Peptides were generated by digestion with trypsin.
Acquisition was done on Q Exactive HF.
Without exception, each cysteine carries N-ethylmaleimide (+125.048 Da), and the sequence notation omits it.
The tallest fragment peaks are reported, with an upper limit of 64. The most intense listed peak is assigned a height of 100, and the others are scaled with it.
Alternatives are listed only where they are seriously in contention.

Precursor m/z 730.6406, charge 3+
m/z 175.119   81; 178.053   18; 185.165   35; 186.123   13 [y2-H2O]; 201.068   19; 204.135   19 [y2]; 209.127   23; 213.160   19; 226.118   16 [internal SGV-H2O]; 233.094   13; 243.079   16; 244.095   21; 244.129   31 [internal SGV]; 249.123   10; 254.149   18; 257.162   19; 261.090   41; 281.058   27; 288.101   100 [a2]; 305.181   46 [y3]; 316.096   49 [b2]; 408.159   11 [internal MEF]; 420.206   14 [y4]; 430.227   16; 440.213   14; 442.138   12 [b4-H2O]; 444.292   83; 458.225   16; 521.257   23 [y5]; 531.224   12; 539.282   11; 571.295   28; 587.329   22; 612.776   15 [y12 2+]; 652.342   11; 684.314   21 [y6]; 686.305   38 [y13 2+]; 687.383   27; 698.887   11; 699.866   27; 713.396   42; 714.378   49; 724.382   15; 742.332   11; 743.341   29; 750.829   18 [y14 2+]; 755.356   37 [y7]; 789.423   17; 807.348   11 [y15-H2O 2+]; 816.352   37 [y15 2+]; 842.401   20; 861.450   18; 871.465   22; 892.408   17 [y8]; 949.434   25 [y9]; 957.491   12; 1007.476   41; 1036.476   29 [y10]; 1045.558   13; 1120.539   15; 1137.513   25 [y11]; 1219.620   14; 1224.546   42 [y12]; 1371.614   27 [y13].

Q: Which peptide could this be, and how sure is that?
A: SCSGVMEFSTSGHAYTDTGK
Estimated confidence: 0.99

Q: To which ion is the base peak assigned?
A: The peak at m/z 288.101 is a2: the first 2 residues (SC), charge 1+, minus CO.

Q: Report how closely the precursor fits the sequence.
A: The theoretical m/z is 730.6420, which gives an error of -1.9 ppm.

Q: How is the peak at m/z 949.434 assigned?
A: The ion y9 gives the peak at m/z 949.434; it corresponds to the last 9 residues (GHAYTDTGK), charge 1+.